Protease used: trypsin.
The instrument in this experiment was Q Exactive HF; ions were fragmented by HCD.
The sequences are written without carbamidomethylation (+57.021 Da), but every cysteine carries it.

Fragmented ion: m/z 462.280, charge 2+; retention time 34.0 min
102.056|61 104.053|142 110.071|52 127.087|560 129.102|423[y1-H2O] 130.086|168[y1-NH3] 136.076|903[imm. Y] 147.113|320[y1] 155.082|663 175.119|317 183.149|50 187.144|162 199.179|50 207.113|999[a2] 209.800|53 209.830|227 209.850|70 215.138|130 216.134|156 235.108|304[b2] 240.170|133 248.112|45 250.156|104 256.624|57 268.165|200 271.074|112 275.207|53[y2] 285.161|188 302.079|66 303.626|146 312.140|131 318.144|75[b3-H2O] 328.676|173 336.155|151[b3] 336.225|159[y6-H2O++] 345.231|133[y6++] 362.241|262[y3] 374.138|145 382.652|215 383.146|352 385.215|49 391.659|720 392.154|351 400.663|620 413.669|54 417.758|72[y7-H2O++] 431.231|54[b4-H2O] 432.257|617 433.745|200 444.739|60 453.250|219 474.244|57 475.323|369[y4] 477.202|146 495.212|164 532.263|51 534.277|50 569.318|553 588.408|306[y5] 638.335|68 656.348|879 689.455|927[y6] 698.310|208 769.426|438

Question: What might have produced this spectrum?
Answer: AYTIISKK
Confidence: high, 99%

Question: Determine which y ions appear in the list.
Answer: y1, y2, y3, y4, y5 and y6.

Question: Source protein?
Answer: L-lactate dehydrogenase (ldh, A0A3Q8CCF5, Liquorilactobacillus hordei), residues 223 to 230.

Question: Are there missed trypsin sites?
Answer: The enzyme failed to cut after K7, giving a count of 1.